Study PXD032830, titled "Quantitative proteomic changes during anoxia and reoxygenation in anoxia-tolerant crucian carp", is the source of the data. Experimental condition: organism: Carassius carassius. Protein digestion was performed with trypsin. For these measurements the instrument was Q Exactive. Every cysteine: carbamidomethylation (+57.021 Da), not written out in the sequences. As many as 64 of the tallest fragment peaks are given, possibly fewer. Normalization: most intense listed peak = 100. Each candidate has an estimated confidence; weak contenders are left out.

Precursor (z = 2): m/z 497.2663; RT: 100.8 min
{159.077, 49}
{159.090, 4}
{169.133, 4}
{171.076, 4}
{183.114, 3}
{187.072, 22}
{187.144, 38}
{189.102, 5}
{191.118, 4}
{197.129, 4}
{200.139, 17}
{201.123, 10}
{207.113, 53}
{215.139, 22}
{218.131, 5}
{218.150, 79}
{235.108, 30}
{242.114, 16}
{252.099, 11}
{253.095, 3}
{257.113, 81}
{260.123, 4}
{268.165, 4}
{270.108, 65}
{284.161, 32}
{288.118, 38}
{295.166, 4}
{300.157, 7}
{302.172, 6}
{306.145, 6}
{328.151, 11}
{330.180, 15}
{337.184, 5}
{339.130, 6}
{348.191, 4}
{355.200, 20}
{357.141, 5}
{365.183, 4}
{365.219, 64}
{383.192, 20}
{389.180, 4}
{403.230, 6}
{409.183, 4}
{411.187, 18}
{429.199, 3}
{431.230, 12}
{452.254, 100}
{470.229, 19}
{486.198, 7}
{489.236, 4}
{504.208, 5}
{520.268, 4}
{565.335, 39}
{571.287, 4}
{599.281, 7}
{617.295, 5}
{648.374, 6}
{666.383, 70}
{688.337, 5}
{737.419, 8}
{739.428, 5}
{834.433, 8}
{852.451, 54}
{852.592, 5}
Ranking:
1) (ac)-VDATLSFAK (very strong, 99%)
PTMs: acetylation on the N-terminus
Formula: C45H72N10O15
Cleavages seen: 7 of 8
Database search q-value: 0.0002
Neutral mass: 992.518 Da
Peaks accounted for:
{159.077, 49} <DA-CO internal>
{159.090, 4} <none>
{169.133, 4} <none>
{171.076, 4} <none>
{183.114, 3} <none>
{187.072, 22} <DA internal>
{187.144, 38} <TL-CO internal>
{189.102, 5} <none>
{191.118, 4} <none>
{197.129, 4} <TL-H2O internal>
{200.139, 17} <y2-H2O>
{201.123, 10} <y2-NH3>
{207.113, 53} <SF-CO internal>
{215.139, 22} <TL internal>
{218.131, 5} <none>
{218.150, 79} <y2>
{235.108, 30} <SF internal>
{242.114, 16} <none>
{252.099, 11} <none>
{253.095, 3} <none>
{257.113, 81} <b2>
{260.123, 4} <none>
{268.165, 4} <none>
{270.108, 65} <DAT-H2O internal>
{284.161, 32} <TLS-H2O internal>
{288.118, 38} <DAT internal>
{295.166, 4} <none>
{300.157, 7} <a3>
{302.172, 6} <TLS internal>
{306.145, 6} <SFA internal>
{328.151, 11} <b3>
{330.180, 15} <none>
{337.184, 5} <none>
{339.130, 6} <none>
{348.191, 4} <y3-NH3>
{355.200, 20} <none>
{357.141, 5} <none>
{365.183, 4} <none>
{365.219, 64} <y3>
{383.192, 20} <none>
{389.180, 4} <none>
{403.230, 6} <none>
{409.183, 4} <none>
{411.187, 18} <b4-H2O>
{429.199, 3} <b4>
{431.230, 12} <none>
{452.254, 100} <y4>
{470.229, 19} <none>
{486.198, 7} <none>
{489.236, 4} <none>
{504.208, 5} <none>
{520.268, 4} <none>
{565.335, 39} <y5>
{571.287, 4} <none>
{599.281, 7} <none>
{617.295, 5} <none>
{648.374, 6} <y6-H2O>
{666.383, 70} <y6>
{688.337, 5} <none>
{737.419, 8} <y7>
{739.428, 5} <none>
{834.433, 8} <y8-H2O>
{852.451, 54} <y8>
{852.592, 5} <none>